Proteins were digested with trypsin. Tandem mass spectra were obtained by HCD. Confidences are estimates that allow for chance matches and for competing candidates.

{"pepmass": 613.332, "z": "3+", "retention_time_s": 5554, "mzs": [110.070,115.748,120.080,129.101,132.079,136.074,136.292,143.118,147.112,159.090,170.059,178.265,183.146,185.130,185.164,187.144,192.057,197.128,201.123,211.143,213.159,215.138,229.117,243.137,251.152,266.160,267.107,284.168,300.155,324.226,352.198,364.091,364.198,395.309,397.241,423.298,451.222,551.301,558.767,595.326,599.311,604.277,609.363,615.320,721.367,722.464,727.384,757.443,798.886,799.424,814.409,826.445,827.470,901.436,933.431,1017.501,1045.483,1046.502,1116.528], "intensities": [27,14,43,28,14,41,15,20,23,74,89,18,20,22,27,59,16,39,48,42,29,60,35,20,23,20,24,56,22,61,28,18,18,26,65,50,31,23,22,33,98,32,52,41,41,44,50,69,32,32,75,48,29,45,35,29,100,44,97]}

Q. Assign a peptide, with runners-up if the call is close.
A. {"WPLLVIAGSSSQSDIHK": "confident"}

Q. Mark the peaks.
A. 110.07 imm H | 129.10 y1-H2O | 147.11 y1 | 159.09 imm W | 266.16 y2-H2O | 284.17 y2 | 324.23 int PLL | 423.30 int PLLV | 451.22 y8 2+ | 551.30 y16 3+ | 558.77 y11 2+ | 599.31 y5 | 615.32 y12 2+ | 722.46 b6 | 727.38 y6 | 814.41 y7 | 826.45 y16 2+ | 901.44 y8 | 1045.48 y10 | 1116.53 y11